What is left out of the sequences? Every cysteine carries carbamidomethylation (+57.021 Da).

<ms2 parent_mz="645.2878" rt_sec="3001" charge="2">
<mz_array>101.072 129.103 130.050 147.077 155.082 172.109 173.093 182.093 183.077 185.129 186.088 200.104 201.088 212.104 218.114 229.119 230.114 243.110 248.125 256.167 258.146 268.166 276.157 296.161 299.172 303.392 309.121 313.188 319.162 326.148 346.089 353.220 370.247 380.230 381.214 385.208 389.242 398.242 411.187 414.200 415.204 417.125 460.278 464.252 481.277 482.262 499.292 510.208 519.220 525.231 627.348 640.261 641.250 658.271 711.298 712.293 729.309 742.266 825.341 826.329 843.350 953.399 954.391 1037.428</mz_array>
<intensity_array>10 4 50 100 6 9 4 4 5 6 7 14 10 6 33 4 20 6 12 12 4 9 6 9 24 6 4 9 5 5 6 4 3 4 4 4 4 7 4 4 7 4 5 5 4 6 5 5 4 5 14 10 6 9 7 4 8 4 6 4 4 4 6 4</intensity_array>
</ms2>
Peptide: QAIDDDANQTAQ
Reliability: 99%
Intensity explained: 68%; Bond coverage: 8 of 11; From protein: Electron transfer flavoprotein subunit beta (Etfb, Q8MR58); Location: 124-135; Taxon: Drosophila melanogaster; Cleavage: one end was not made by the enzyme
Fragment assignments: 101.072 is a_1, 130.050 is y_1-NH3, 147.077 is y_1, 155.082 is internal-TA-H2O, 172.109 is a_2, 173.093 is internal-TA, 182.093 is b_2-H2O, 183.077 is b_2-NH3, 185.129 is internal-AI, 186.088 is internal-AN, 200.104 is b_2, 201.088 is y_2-NH3, 212.104 is internal-QT-H2O, 218.114 is y_2, 229.119 is internal-ID, 230.114 is internal-QT, 243.110 is internal-NQ, 296.161 is b_3-NH3, 313.188 is b_3, 319.162 is y_3, 346.089 is internal-DDD, 411.187 is b_4-NH3, 417.125 is internal-DDDA, 525.231 is b_5-H2O, 640.261 is b_6-H2O, 641.250 is b_6-NH3, 658.271 is b_6, 711.298 is b_7-H2O, 729.309 is b_7, 825.341 is b_8-H2O, 826.329 is b_8-NH3, 843.350 is b_8, 953.399 is b_9-H2O, 954.391 is b_9-NH3

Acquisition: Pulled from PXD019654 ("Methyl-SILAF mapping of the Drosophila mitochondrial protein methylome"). The biological material was derived from Drosophila melanogaster. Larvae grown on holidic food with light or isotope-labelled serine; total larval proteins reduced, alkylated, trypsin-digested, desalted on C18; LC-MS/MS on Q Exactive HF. Protease used: trypsin. The peptide ions were fragmented by HCD.